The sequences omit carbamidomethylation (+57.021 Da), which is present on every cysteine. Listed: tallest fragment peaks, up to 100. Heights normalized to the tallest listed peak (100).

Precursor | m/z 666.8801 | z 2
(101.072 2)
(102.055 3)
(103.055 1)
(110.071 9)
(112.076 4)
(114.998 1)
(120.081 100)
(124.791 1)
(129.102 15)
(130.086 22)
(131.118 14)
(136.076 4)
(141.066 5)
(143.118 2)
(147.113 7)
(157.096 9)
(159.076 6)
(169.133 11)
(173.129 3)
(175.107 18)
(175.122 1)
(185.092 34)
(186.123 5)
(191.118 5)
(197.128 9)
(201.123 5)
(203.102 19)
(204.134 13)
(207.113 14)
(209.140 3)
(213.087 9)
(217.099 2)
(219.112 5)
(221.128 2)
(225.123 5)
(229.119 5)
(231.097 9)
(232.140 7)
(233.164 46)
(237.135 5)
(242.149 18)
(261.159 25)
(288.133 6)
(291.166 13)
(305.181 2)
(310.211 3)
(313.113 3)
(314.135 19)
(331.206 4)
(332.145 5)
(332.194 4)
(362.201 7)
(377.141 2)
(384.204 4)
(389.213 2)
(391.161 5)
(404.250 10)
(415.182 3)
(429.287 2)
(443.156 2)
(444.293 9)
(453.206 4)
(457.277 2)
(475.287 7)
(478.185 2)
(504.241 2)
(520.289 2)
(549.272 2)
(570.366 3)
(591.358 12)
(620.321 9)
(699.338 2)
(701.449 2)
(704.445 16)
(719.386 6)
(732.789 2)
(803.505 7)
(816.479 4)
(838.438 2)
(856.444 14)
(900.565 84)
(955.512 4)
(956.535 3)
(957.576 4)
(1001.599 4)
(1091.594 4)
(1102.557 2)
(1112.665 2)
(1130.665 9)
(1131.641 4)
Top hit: LQFQDLIIGTGK
Probability: 99%
PTMs: none | Chemical formula: C61H101N15O18 | Calculated monoisotopic mass: 1331.7449 Da | Error: +0.6 ppm | Matched intensity: 28% | Cleavages seen: 9 of 11
Peak labels:
* 147.11 = y1
* 204.13 = y2
* 305.18 = y3
* 362.20 = y4
* 475.29 = y5
* 701.45 = y7
* 816.48 = y8
* 1091.59 = y10
* 242.15 = b2
* 389.21 = b3
* 129.10 = y1-H2O
* 130.09 = y1-NH3
* 186.12 = y2-H2O
* 457.28 = y5-H2O
* 570.37 = y6-H2O
* 225.12 = b2-NH3
* 391.16 = internal FQD
* 504.24 = internal FQDL
* 101.07 = Imm-Q
* 120.08 = Imm-F

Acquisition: Cleavage enzyme: trypsin. These spectra were measured on Q Exactive. Where isotope peaks gave a fragment's charge, it was converted to its singly charged m/z.